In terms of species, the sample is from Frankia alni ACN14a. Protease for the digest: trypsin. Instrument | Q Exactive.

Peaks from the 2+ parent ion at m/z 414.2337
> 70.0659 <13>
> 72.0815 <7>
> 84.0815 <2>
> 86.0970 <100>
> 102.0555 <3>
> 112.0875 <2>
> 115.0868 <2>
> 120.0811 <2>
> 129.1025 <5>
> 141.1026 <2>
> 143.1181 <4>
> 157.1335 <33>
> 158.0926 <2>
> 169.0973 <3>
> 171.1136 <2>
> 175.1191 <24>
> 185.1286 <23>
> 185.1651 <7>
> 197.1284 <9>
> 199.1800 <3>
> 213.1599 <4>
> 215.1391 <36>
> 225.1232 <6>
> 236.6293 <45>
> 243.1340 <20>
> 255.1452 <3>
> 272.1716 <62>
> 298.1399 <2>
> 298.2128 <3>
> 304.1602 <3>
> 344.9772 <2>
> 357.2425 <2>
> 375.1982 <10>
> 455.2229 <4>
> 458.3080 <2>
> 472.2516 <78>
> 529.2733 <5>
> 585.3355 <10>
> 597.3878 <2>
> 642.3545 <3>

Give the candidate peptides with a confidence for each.
ELLPAER (secure)

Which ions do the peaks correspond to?
70.0659 (P immonium), 86.0970 (L/I immonium), 102.0555 (a1), 112.0875 (R-NH3 immonium), 141.1026 (internal PA-CO), 158.0926 (y1-NH3), 169.0973 (internal PA), 175.1191 (y1), 215.1391 (a2), 225.1232 (b2-H2O), 236.6293 (y4++), 243.1340 (b2), 298.1399 (internal PAE), 304.1602 (y2), 375.1982 (y3), 455.2229 (y4-NH3), 472.2516 (y4), 585.3355 (y5)

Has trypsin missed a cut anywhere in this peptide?
No, none.

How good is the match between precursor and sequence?
The calculated m/z is 414.2347, so the error is -2.4 ppm.

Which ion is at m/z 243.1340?
Identity of m/z 243.1340: b2 - the first 2 residues (EL), charge 1+.

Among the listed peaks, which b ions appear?
b2.